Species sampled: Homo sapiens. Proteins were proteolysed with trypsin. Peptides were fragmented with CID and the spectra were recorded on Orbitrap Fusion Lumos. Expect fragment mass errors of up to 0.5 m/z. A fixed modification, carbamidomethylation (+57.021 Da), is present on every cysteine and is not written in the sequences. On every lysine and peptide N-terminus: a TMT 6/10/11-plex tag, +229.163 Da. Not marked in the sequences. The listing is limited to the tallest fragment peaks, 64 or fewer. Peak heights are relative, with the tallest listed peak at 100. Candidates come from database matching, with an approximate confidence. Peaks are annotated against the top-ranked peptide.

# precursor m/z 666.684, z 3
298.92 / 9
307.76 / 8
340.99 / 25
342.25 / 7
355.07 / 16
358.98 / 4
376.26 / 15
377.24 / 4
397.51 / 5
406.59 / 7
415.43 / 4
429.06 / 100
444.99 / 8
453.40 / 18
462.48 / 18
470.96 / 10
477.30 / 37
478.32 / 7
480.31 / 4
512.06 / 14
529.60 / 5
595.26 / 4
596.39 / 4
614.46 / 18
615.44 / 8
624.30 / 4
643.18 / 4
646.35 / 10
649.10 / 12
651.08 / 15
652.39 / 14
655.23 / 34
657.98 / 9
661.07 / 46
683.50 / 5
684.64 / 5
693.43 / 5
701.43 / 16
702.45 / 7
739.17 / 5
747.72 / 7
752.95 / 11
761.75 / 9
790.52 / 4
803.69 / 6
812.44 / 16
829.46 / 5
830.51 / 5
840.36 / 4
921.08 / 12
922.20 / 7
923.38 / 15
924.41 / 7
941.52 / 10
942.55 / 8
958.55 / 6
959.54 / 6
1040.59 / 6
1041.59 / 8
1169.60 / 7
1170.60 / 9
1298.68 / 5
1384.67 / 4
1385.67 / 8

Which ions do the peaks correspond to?
376.26 y1 +K, 477.30 y2 +T, 614.46 y3 +H, 307.76 y3++, 701.43 y4 +S, 829.46 y5 +Q, 415.43 y5++, 958.55 y6 +E, 652.39 b3 +YMQ, 840.36 b5 +ST, 941.52 b6 +T, 1040.59 b7 +V, 1169.60 b8 +E, 1384.67 b10 +QS, 761.75 b11++ +H, 683.50 y4-H2O, 462.48 b6-H2O++, 512.06 b7-H2O++, 624.30 a3, 470.96 y6-H2O++ or b6++, 661.07 prec-H2O+++, 377.24 y1 M+1, 478.32 y2 M+1, 615.44 y3 M+1, 702.45 y4 M+1

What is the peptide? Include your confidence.
  YMQSTTVEQSHTK 0.99

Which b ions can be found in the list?
b3, b5, b6, b7, b8, b10 and b11.

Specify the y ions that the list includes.
y1, y2, y3, y4, y5 and y6.